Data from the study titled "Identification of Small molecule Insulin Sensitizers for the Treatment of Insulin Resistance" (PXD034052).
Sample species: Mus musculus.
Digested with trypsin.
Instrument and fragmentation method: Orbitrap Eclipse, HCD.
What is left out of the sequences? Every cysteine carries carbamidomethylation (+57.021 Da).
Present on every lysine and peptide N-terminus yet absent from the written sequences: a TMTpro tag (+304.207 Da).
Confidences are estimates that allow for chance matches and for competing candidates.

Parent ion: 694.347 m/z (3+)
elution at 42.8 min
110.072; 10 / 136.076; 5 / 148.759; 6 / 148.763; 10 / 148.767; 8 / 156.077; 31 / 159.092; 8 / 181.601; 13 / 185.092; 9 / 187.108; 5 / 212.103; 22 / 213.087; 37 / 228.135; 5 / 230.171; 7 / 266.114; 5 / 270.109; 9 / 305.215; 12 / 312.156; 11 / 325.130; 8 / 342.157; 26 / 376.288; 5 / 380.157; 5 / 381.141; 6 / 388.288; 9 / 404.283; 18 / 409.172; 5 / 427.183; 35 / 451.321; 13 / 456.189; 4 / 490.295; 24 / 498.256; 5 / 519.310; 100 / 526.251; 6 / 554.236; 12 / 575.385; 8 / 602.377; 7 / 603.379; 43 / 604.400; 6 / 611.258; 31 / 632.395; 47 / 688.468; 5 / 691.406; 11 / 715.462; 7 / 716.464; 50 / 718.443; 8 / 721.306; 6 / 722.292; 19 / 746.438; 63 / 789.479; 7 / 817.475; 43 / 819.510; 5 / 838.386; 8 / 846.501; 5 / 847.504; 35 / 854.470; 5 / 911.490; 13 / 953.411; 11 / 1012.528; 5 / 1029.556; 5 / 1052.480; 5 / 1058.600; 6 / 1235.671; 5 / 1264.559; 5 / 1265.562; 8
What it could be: {"VDINAPDVDVQGPDWH": 0.99}
Modifications: only the fixed ones | Elemental formula: C86[13C]7H138N22[15N]2O30 | Intensity explained: 62% | Cleavages seen: 12 of 15 | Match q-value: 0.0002 | Taxon: Mus musculus | Specificity: one end was not made by the enzyme | Order not shown by the fragments: P6-D7, V10-Q11, P13-D14
Matched peaks: 110.072 immonium H, 156.077 y1, 159.092 immonium W, 185.092 PD-CO internal, 213.087 PD internal, 228.135 IN internal, 270.109 GPD internal, 305.215 cleaved tag, 312.156 PDV internal, 342.157 y2, 376.288 a1, 404.283 b1, 427.183 PDVD internal, 456.189 GPDW internal, 519.310 b2, 526.251 PDVDV internal, 554.236 y4, 604.400 a3, 611.258 y5, 632.395 b3, 718.443 a4, 721.306 y6-H2O, 722.292 y6-NH3, 746.438 b4, 789.479 a5, 817.475 b5, 838.386 y7, 953.411 y8, 1012.528 b7-NH3, 1029.556 b7, 1052.480 y9, 1264.559 y11